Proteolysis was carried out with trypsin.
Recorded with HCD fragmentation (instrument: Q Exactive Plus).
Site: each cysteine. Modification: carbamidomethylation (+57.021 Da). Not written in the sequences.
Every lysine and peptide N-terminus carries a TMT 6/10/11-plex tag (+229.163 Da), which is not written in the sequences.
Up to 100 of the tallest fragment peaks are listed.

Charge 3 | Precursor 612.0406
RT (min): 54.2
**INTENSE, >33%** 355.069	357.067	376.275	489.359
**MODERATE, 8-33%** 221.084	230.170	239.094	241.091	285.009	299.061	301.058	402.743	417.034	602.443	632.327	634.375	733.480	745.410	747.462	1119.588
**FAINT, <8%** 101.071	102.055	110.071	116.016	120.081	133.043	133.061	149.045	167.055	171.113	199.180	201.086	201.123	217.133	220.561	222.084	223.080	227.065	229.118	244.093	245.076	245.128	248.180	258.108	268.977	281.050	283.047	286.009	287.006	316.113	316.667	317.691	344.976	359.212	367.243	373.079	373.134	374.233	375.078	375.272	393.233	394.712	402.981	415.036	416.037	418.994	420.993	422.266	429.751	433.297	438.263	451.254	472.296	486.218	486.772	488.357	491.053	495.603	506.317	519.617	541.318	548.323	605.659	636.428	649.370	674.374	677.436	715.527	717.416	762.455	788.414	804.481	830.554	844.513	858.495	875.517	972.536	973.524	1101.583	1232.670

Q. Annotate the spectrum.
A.
376.275	y1
489.359	y2
602.443	y3
715.527	y4
830.554	y5
393.233	b1
506.317	b2
634.375	b3
747.462	b4
804.481	b5
875.517	b6
1119.588	b8
1232.670	b9
858.495	b6-NH3
1101.583	b8-H2O
258.108	GAE internal
316.113	AED internal
373.134	GAED internal
101.071	immonium Q
102.055	immonium E
230.170	cleaved tag

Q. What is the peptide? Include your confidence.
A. YIQIGAEDLILK
How sure: confident, 99%
Likely co-fragmented peptide: EICLLDQPFIK (3+, m/z 612.02): b2 472.296, b3 632.327, y3 636.428, y4 733.480, b4 745.410, b6 973.524